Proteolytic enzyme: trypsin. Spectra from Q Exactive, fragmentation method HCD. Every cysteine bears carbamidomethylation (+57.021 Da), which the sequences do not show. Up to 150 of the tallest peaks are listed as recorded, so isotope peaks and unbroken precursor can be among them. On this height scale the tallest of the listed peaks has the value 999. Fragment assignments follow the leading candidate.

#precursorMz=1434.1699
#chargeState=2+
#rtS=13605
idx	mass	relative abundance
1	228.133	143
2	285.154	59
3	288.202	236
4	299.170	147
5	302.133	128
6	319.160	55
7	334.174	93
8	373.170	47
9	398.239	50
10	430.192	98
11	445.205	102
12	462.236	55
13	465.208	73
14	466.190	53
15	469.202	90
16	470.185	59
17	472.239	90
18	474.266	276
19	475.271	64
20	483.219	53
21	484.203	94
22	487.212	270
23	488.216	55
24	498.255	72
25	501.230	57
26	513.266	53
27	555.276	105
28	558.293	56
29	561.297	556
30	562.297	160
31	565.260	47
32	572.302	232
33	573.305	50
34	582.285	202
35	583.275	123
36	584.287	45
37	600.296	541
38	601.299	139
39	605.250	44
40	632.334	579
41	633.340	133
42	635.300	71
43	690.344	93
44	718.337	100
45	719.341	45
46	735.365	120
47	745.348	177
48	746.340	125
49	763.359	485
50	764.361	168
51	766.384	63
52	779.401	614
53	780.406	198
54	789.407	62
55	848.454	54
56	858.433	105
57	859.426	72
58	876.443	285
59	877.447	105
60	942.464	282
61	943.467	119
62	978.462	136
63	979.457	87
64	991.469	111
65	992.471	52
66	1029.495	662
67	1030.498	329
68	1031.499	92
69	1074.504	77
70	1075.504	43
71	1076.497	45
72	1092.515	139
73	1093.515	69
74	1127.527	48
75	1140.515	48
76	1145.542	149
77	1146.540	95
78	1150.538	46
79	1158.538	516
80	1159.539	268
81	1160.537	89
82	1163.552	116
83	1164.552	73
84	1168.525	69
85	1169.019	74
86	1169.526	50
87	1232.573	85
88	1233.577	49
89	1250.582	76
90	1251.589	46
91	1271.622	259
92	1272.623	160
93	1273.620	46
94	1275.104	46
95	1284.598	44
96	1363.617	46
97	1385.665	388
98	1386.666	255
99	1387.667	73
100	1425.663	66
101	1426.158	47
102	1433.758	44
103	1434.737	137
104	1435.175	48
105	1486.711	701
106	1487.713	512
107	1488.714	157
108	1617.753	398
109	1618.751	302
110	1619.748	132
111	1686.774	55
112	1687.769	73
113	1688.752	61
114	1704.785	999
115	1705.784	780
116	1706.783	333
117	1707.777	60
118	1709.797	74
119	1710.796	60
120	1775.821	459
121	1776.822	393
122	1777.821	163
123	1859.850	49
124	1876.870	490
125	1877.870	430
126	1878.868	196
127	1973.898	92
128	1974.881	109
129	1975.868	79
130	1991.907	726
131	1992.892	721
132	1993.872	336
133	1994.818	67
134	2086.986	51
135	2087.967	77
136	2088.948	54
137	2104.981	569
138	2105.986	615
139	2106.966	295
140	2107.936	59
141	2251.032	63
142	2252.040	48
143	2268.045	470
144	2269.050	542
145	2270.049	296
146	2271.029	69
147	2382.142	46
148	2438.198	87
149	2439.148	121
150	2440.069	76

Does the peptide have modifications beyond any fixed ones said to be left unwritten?
No modifications to list.

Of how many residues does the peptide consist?
Length: 26 residues.

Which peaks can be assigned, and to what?
228.133: int VQ | 285.154: int VQG | 288.202: y2 | 299.170: int QGL | 302.133: b3 | 334.174: int GLY | 398.239: int VQGL | 430.192: b4 | 462.236: int QGLY | 469.202: b5-H2O | 470.185: b5-NH3 | 474.266: y4 | 475.271: y4 M+1 | 487.212: b5 | 488.216: b5 M+1 | 561.297: y5 | 562.297: y5 M+1 | 572.302: a6 | 573.305: a6 M+1 | 582.285: b6-H2O | 583.275: b6-NH3 | 600.296: b6 | 601.299: b6 M+1 | 632.334: y6 | 633.340: y6 M+1 | 735.365: a7 | 745.348: b7-H2O | 763.359: b7 | 764.361: b7 M+1 | 779.401: y7 | 780.406: y7 M+1 | 858.433: b8-H2O | 876.443: b8 | 877.447: b8 M+1 | 942.464: y8 | 943.467: y8 M+1 | 991.469: b9 | 992.471: b9 M+1 | 1029.495: y9 | 1030.498: y9 M+1 | 1031.499: y9 M+2 | 1074.504: b10-H2O | 1075.504: b10-H2O M+1 | 1092.515: b10 | 1093.515: b10 M+1 | 1145.542: b11-H2O | 1146.540: b11-H2O M+1 | 1158.538: y10 | 1159.539: y10 M+1 | 1160.537: y10 M+2 | 1163.552: b11 | 1164.552: b11 M+1 | 1232.573: b12-H2O | 1233.577: b12-H2O M+1 | 1250.582: b12 | 1251.589: b12 M+1 | 1271.622: y11 | 1272.623: y11 M+1 | 1273.620: y11 M+2 | 1363.617: b13-H2O | 1385.665: y12 | 1386.666: y12 M+1 | 1387.667: y12 M+2 | 1486.711: y13 | 1487.713: y13 M+1 | 1488.714: y13 M+2 | 1617.753: y14 | 1618.751: y14 M+1 | 1619.748: y14 M+2 | 1686.774: y15-H2O | 1687.769: y15-NH3 | 1704.785: y15 | 1705.784: y15 M+1 | 1706.783: y15 M+2 | 1707.777: y15 M+3 | 1709.797: b16 | 1710.796: b16 M+1 | 1775.821: y16 | 1776.822: y16 M+1 | 1777.821: y16 M+2 | 1859.850: y17-NH3 | 1876.870: y17 | 1877.870: y17 M+1 | 1878.868: y17 M+2 | 1973.898: y18-H2O | 1991.907: y18 | 2087.967: y19-NH3 | 2104.981: y19 | 2105.986: y19 M+1 | 2268.045: y20 | 2269.050: y20 M+1 | 2270.049: y20 M+2

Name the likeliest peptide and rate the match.
SDVQGLYLDTASMTNLESYFASGELR (confidence 0.99)

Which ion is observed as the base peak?
m/z 1704.785 is y15: the last 15 residues (SMTNLESYFASGELR), charge 1+.

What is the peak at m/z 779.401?
m/z 779.401 represents y7, namely the last 7 residues (FASGELR), charge 1+.

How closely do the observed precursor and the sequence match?
By calculation the m/z is 1434.1738, which means an error of -2.7 ppm.